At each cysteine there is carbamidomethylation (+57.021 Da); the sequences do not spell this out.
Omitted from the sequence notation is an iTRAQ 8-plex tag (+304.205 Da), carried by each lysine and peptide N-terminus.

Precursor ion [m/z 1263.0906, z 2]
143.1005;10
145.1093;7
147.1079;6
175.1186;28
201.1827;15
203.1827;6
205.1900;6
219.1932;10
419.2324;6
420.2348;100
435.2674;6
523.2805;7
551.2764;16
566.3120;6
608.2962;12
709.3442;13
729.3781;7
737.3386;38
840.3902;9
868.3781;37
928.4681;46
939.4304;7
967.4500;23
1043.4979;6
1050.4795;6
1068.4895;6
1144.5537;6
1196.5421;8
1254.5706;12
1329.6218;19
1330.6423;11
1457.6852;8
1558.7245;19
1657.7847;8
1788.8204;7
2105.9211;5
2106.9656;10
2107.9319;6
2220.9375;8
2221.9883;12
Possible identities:
1. DMGEMVTQGQTDAQYMFLR: 0.99
Mods: only the fixed ones; Chemical formula: C100[13C]7H169N28[15N]O35S3; Monoisotopic mass: 2524.1703 Da; Precursor mass error: -1.5 ppm; Explained intensity: 81%; Measured neutral mass: 2524.167 Da; Stretches of unproven order: G9-Q10, A13-Q14, F17-L18
Labelled peaks:
143.1005;10 = ?
145.1093;7 = ?
147.1079;6 = ?
175.1186;28 = y1+
201.1827;15 = ?
203.1827;6 = ?
205.1900;6 = ?
219.1932;10 = ?
419.2324;6 = ?
420.2348;100 = b1+
435.2674;6 = y3+
523.2805;7 = a2+
551.2764;16 = b2+
566.3120;6 = y4+
608.2962;12 = b3+
709.3442;13 = a4+
729.3781;7 = y5+
737.3386;38 = b4+
840.3902;9 = y6-NH3+
868.3781;37 = b5+
928.4681;46 = y7+
939.4304;7 = ?
967.4500;23 = b6+
1043.4979;6 = y8+
1050.4795;6 = b7-H2O+
1068.4895;6 = b7+
1144.5537;6 = y9+
1196.5421;8 = b8+
1254.5706;12 = p-NH3++
1329.6218;19 = y11+
1330.6423;11 = ?
1457.6852;8 = y12+
1558.7245;19 = y13+
1657.7847;8 = y14+
1788.8204;7 = y15+
2105.9211;5 = y18+
2106.9656;10 = ?
2107.9319;6 = ?
2220.9375;8 = b17-NH3+
2221.9883;12 = ?

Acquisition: The digesting enzyme was trypsin. The data come from Q Exactive.